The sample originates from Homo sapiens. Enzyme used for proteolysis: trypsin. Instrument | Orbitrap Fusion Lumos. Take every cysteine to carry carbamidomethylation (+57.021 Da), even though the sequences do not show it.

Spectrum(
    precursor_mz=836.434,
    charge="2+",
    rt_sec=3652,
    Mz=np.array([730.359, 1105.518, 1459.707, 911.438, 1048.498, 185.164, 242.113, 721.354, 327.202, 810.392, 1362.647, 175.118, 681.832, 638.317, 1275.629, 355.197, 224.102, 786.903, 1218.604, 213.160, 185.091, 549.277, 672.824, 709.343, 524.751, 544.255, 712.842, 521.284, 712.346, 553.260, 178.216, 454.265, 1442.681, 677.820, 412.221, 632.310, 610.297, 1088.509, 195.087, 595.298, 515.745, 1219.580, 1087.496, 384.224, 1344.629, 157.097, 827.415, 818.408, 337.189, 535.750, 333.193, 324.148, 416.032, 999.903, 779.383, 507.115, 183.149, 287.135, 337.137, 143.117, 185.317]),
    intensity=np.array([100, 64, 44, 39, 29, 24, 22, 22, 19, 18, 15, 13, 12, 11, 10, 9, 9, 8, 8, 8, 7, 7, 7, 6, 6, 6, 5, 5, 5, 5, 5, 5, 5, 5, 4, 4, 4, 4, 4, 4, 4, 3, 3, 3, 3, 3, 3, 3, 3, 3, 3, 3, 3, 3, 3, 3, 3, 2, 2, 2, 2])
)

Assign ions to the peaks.
175.118 y1
595.298 y4
709.343 y5
810.392 y6
911.438 y7
1048.498 y8
524.751 y8^2+
1105.518 y9
553.260 y9^2+
1218.604 y10
1275.629 y11
638.317 y11^2+
1362.647 y12
681.832 y12^2+
1459.707 y13
730.359 y13^2+
786.903 y14^2+
213.160 b2
454.265 b5
515.745 y8-H2O^2+
544.255 y9-H2O^2+
672.824 y12-H2O^2+
1442.681 y13-NH3
721.354 y13-H2O^2+
1219.580 b12-H2O
610.297 b12-H2O^2+
185.164 a2
157.097 int(PS-CO)
185.091 int(PS)
195.087 int(GH)
224.102 int(PSG-H2O)
242.113 int(PSG)
355.197 int(LPSG)
412.221 int(PSGIG)
549.277 int(PSGIGH)

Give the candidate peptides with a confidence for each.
{"VLPSGIGHTTNCFLR": "99%"}